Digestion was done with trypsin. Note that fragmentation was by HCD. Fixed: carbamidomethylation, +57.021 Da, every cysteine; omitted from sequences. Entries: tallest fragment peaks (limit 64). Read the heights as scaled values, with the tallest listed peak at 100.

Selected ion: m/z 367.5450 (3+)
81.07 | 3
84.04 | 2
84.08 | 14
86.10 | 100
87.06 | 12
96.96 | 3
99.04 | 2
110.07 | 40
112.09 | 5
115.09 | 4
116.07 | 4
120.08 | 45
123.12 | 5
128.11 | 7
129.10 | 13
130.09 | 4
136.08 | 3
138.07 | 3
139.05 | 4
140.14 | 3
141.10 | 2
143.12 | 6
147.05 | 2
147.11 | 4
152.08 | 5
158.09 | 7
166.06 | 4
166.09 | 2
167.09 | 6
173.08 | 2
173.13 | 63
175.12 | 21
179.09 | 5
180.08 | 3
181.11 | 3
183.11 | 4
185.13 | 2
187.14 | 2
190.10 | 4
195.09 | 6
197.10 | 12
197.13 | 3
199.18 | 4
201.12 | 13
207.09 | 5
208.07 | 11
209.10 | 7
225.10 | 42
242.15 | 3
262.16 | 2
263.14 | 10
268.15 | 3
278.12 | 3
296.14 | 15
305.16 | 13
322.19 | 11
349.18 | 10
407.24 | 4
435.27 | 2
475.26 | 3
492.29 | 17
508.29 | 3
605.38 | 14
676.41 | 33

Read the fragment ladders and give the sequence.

The uncharged mass of the precursor at m/z 367.5450 (3+) is 1099.613 Da.

We read the y series from the C-terminus, starting from water plus a proton (19.018):
y1 175.12: +156.10 = R
y2 322.19: +147.07 = F
y3 435.27: +113.08 = L/I
y4 492.29: +57.02 = G
y5 605.38: +113.09 = L/I
y6 676.41: +71.03 = A
Remaining mass between the last y ion and MH+: 424.21 = a gap, left open

Putting the steps together: [424.21]ALGLFR. This is not a full sequence. Read L as L or I.

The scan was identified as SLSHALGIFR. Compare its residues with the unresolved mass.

SLSH accounts for the 424.21 gap (calc. 424.207).
Its calculated mass is 1099.614 Da, and the precursor gives 1099.613.

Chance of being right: 99%
Ions assigned: immonium L/I at 86.10, a2 at 173.13, immonium F at 120.08, int. SH at 225.10, immonium H at 110.07, y6 at 676.41, y1 at 175.12, y4 at 492.29, int. SHA at 296.14, y5 at 605.38, y2-NH3 at 305.16, b2 at 201.12, int. SH-CO at 197.10, y2 at 322.19, y1-NH3 at 158.09, int. HA at 209.10, int. SH-H2O at 207.09, immonium R-NH3 at 112.09, y7(2+) at 407.24, b2-H2O at 183.11, int. SHA-H2O at 278.12, int. HA-CO at 181.11, int. ALG at 242.15, y4-NH3 at 475.26, y3 at 435.27, int. AL at 185.13